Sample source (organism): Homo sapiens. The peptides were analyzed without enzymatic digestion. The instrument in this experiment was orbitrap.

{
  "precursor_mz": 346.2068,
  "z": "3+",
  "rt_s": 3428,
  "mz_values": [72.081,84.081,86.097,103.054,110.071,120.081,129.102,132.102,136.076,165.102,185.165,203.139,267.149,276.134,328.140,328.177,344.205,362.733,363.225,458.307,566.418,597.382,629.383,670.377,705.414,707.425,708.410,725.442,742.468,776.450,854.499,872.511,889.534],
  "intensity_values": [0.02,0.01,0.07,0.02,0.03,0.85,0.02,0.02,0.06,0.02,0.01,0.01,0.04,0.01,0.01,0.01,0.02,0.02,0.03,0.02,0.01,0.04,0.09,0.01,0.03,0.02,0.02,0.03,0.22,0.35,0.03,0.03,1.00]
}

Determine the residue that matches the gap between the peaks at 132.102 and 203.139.
Gap 71.037: alanine (A), residue mass 71.037.

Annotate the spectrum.
132.102 = y1 +L; 203.139 = y2 +A; 458.307 = y4 +VR; 742.468 = y6 +QR; 889.534 = y7 +F; 597.382 = y5-NH3; 725.442 = y6-NH3; 363.225 = y6-NH3++; 872.511 = y7-NH3; 267.149 = a2; 276.134 = int. FQ; 72.081 = Imm-V; 86.097 = Imm-L/I; 120.081 = Imm-F

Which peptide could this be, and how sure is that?
FFQRVRAL [99%]

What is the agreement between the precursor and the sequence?
The calculated value is m/z 346.2065, and the resulting error is +0.8 ppm.

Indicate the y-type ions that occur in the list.
y1, y2, y4, y6 and y7.